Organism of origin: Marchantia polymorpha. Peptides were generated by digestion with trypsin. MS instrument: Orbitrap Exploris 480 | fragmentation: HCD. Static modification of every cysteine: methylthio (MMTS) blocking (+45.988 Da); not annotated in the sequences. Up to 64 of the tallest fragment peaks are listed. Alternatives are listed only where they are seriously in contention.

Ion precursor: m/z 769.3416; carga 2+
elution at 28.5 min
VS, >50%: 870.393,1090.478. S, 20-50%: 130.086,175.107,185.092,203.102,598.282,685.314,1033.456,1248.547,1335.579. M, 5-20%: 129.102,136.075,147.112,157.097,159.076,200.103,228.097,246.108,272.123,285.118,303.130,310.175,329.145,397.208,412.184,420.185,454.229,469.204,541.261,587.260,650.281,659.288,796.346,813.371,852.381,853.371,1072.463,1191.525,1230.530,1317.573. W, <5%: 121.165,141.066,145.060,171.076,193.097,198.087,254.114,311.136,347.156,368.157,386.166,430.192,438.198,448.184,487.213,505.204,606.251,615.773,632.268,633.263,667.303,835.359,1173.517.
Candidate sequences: {"TTSGTGYGQSGSGSYK": "99%"}
PTMs: none
Molecular formula: C63H96N18O27
Error: -0.4 ppm
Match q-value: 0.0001
From protein: Uncharacterized protein (AXG93_1998s1250, A0A176VPV7)
Protein positions: 145-160
Measured neutral mass: 1536.669 Da
Residues the ladder does not order: none
Annotation:
147.112	y1
310.175	y2
397.208	y3
454.229	y4
541.261	y5
598.282	y6
685.314	y7
813.371	y8
870.393	y9
1033.456	y10
1090.478	y11
1191.525	y12
1248.547	y13
1335.579	y14
203.102	b2
347.156	b4
853.371	b9
129.102	y1-H2O
130.086	y1-NH3
667.303	y7-H2O
796.346	y8-NH3
852.381	y9-H2O
1072.463	y11-H2O
1173.517	y12-H2O
587.260	y12-H2O²⁺
1230.530	y13-H2O
615.773	y13-H2O²⁺
1317.573	y14-H2O
659.288	y14-H2O²⁺
185.092	b2-H2O
272.123	b3-H2O
329.145	b4-H2O
430.192	b5-H2O
487.213	b6-H2O
650.281	b7-H2O
835.359	b9-H2O
175.107	a2
141.066	internal GT-H2O
145.060	internal SG
159.076	internal GT
228.097	internal TSG-H2O
246.108	internal TSG
303.130	internal SGTG
136.075	imm Y